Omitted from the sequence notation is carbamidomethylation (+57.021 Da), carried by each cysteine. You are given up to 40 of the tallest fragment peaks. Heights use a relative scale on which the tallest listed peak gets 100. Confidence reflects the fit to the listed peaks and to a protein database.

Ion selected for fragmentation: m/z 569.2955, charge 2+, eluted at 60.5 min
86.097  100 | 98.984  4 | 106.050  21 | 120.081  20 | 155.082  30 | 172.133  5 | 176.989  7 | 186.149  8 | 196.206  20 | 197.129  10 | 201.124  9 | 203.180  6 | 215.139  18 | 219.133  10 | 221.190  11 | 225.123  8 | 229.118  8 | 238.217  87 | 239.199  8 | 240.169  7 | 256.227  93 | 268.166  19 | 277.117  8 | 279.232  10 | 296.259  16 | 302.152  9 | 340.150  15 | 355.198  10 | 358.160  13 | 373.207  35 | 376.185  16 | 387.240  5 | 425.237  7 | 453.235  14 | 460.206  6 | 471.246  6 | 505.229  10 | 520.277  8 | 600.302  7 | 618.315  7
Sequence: EIDLFFPGLS 99%
Mods: none
Elemental formula: C55H80N10O16
Calculated monoisotopic mass: 1136.5754 Da
Cleavages seen: 6 of 9
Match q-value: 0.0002
Protein: Nucleoside diphosphate kinase (ndk, Q0RPG8)
Location: 128-137
Taxon: Frankia alni
Measured neutral mass: 1136.576 Da
Order taken from the database: E1-D3, P7-G8
Peak identities: 86.10 -> imm. L/I | 373.21 -> y4 | 155.08 -> internal PG | 106.05 -> y1 | 120.08 -> imm. F | 268.17 -> internal PGL | 215.14 -> a2 | 376.19 -> internal DLF | 340.15 -> b3-18 | 453.24 -> b4-18 | 358.16 -> b3 | 219.13 -> y2 | 355.20 -> y4-18 | 302.15 -> internal FPG | 201.12 -> y2-18 | 229.12 -> internal ID | 225.12 -> b2-18 | 520.28 -> y5 | 600.30 -> b5-18 | 618.32 -> b5 | 471.25 -> b4

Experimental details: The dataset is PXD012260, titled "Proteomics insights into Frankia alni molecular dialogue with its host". The analysed material came from Frankia alni ACN14a. Experimental condition: strain: ACN14a. Digestion: trypsin. Note that the instrument was Q Exactive.